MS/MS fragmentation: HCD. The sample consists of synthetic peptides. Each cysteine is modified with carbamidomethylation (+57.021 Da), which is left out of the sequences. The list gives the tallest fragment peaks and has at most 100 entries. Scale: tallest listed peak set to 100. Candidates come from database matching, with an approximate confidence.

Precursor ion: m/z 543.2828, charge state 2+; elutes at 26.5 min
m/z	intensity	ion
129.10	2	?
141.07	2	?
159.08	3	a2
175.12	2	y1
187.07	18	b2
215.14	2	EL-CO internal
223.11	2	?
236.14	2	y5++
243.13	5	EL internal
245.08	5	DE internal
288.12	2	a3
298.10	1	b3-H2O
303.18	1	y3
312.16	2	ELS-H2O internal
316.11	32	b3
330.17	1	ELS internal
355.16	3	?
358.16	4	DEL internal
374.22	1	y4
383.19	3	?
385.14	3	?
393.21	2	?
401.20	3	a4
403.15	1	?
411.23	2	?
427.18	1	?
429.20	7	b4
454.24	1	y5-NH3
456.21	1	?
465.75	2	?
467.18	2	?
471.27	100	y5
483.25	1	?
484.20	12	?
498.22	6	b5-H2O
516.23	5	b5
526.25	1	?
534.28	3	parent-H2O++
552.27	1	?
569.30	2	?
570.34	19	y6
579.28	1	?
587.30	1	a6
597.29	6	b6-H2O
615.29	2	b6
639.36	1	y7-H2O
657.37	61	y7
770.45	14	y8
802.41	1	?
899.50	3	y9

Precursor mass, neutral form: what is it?
It comes to 1084.551 Da, via (m/z − 1.00728) × 2.

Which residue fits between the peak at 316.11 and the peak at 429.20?
Gap of 113.09 observed, consistent with residue mass 113.08 for leucine or isoleucine (L/I).

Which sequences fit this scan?
ADELSVPAGAR - confident